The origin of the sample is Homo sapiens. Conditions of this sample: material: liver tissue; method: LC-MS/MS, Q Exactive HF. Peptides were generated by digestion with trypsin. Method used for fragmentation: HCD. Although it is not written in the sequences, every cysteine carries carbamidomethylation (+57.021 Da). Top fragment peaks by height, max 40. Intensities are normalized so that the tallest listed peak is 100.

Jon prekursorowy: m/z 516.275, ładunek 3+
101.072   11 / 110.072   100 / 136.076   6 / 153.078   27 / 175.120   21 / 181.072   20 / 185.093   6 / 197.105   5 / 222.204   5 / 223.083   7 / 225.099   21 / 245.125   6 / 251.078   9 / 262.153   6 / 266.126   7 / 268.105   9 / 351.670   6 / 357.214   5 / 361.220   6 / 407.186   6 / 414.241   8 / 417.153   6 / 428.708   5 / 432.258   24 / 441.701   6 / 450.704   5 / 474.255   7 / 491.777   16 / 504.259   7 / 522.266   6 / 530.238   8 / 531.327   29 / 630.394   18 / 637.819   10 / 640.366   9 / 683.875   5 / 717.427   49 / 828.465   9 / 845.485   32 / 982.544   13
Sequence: [Carbamyl]-HSPSIHQSVVAVSR (confidence 99%)
Mods: carbamylation on the N-terminus | Monoisotopic mass: 1545.8012 Da | Explained intensity: 79% | Bonds covered: 11 of 13 | Neutral mass: 1545.803 Da | Order not shown by the fragments: P3-I5
Ion assignments:
101.072   11 Q immonium / 110.072   100 H immonium / 136.076   6 ? / 153.078   27 a1+ / 175.120   21 y1+ / 181.072   20 b1+ / 185.093   6 int SP / 197.105   5 ? / 222.204   5 ? / 223.083   7 ? / 225.099   21 ? / 245.125   6 y2-NH3+ / 251.078   9 ? / 262.153   6 y2+ / 266.126   7 int HQ / 268.105   9 b2+ / 351.670   6 b6++ / 357.214   5 int SVVA / 361.220   6 y3+ / 407.186   6 b7-NH3++ / 414.241   8 ? / 417.153   6 ? / 428.708   5 ? / 432.258   24 y4+ / 441.701   6 ? / 450.704   5 b8-NH3++ / 474.255   7 ? / 491.777   16 y9++ / 504.259   7 ? / 522.266   6 ? / 530.238   8 ? / 531.327   29 y5+ / 630.394   18 y6+ / 637.819   10 ? / 640.366   9 y12++ / 683.875   5 y13++ / 717.427   49 y7+ / 828.465   9 y8-NH3+ / 845.485   32 y8+ / 982.544   13 y9+